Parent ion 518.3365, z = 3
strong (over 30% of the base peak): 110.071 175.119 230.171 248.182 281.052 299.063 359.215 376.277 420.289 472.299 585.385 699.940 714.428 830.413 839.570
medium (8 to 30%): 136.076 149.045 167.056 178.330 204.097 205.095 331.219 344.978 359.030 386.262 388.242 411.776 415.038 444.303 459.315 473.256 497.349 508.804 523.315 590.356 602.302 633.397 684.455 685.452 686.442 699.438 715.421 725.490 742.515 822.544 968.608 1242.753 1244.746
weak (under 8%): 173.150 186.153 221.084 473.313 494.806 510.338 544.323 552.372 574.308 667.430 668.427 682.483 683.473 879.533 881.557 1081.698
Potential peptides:
1) (tmt)-EIIEPPK(tmt)IR (highly likely)
Monoisotopic mass: 1551.9754 Da
Matched intensity: 41%
Species: Homo sapiens
Observed mass: 1551.988 Da
Residues whose order the peaks leave open: P6-K7
Peak labels: y1 175.119, y4 742.515, y5 839.570, y5²⁺ 420.289, y6 968.608, y7 1081.698, b1 359.215, b2 472.299, b3 585.385, b4 714.428, b7²⁺ 633.397, y4-NH3 725.490, y5-NH3 822.544, y5-NH3²⁺ 411.776, a1 331.219, a2 444.303, internal PPK(tmt) 552.372, tag ion 230.171

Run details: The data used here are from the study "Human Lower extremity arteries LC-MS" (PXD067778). Taxonomy: Homo sapiens. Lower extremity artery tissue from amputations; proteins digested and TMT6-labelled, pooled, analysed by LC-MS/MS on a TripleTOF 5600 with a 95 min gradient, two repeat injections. The sample: material: lower extremity artery. The enzyme used for digestion was trypsin. Note that the data were acquired on TripleTOF 5600 with HCD fragmentation.